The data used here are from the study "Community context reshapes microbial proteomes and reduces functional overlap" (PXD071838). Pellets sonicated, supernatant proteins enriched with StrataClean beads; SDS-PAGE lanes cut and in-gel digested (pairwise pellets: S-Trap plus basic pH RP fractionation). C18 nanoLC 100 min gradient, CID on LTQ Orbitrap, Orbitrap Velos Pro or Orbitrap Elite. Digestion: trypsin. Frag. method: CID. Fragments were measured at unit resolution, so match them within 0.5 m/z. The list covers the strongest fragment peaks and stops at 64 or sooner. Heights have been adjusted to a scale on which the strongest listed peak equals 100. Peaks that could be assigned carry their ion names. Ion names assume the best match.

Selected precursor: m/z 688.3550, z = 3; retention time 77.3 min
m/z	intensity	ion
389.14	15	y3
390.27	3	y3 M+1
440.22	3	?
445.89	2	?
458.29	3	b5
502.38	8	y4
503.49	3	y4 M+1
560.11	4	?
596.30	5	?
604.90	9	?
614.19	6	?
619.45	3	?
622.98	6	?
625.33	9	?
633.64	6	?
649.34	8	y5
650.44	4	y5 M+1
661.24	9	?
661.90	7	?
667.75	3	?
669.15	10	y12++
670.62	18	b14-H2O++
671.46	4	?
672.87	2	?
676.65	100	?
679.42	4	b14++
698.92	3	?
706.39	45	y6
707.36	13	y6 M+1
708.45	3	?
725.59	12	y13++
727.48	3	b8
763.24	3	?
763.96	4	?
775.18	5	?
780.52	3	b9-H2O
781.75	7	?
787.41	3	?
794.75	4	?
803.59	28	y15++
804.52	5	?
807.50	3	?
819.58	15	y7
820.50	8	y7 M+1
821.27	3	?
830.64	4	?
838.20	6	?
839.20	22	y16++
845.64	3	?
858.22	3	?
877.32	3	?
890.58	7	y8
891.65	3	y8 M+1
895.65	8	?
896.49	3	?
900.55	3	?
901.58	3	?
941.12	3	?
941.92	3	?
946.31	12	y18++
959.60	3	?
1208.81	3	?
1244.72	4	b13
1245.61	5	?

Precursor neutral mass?
Mass (neutral) 2062.043 Da, computed as (m/z − 1.00728) × 3.

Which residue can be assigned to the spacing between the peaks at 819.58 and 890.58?
The peaks are 71.00 apart, matching alanine (A) with residue mass 71.04.

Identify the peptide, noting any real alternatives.
1) ATTIAGVIADEMAIGM(+15.99)INQK, 99%

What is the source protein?
UPF0210 protein SAMN02745229_00422 (SAMN02745229_00422, A0A1M5SWC4, Butyrivibrio fibrisolvens), residues 379 to 398.

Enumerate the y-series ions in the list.
y3, y4, y5, y6, y7, y8, y12, y13, y15, y16 and y18.

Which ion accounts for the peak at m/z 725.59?
The peak at m/z 725.59 is y13++: the last 13 residues (IADEMAIGMINQK), charge 2+.